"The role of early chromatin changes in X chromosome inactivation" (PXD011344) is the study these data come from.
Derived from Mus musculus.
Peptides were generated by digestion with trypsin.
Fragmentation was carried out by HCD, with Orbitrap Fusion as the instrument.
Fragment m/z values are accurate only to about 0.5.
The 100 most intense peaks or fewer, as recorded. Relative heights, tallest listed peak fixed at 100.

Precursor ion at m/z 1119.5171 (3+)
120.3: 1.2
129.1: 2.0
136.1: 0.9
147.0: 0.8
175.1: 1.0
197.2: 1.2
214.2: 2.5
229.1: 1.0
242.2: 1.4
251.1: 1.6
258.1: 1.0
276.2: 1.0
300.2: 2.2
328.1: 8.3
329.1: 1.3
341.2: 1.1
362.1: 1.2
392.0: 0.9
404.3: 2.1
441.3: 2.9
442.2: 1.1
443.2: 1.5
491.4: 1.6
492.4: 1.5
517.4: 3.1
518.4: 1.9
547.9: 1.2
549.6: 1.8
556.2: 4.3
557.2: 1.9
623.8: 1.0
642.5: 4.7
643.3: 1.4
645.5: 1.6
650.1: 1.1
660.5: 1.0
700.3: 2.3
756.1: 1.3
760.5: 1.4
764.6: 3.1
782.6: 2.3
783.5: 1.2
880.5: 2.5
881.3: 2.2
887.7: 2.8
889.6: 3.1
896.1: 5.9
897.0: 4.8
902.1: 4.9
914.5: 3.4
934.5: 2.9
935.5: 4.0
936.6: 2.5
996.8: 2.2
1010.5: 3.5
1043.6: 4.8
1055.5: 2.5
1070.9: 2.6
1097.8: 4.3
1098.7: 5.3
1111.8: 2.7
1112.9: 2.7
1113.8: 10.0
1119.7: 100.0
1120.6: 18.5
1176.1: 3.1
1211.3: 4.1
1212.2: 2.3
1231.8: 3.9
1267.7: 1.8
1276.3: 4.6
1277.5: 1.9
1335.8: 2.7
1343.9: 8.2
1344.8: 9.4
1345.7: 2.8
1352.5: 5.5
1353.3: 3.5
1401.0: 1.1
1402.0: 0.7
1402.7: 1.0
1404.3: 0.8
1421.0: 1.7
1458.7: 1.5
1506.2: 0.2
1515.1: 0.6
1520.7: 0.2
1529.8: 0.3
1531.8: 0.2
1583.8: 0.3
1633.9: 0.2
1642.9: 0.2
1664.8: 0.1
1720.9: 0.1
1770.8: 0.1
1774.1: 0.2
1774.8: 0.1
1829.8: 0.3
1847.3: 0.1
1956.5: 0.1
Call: [Carbamyl]-ADVLDLHEAGGEDFAMDEDGDESIHKLKEK
Confidence in the match: 0.50
Other candidates: none
Precursor neutral mass: 3355.529 Da
Annotation: 1113.8 -> precursor-18^3; 1343.9 -> y24^2; 1043.6 -> y28^3; 642.5 -> y11^2; 1211.3 -> y22^2; 1231.8 -> b23^2; 1010.5 -> y27^3; 764.6 -> y13^2; 517.4 -> y4; 887.7 -> y15^2; 1111.8 -> y9; 1070.9 -> b29^3; 782.6 -> y6; 996.8 -> y17^2; 404.3 -> y3; 129.1 -> y1-18; 1421.0 -> b26^2; 645.5 -> y5; 120.3 -> F immonium; 783.5 -> y6 iso1; 1401.0 -> y25^2; 258.1 -> y2-18; 276.2 -> y2; 392.0 -> y6^2; 147.0 -> y1; 1515.1 -> y27^2; 1583.8 -> b15; 1829.8 -> b17; 1774.1 -> y15; 1642.9 -> y14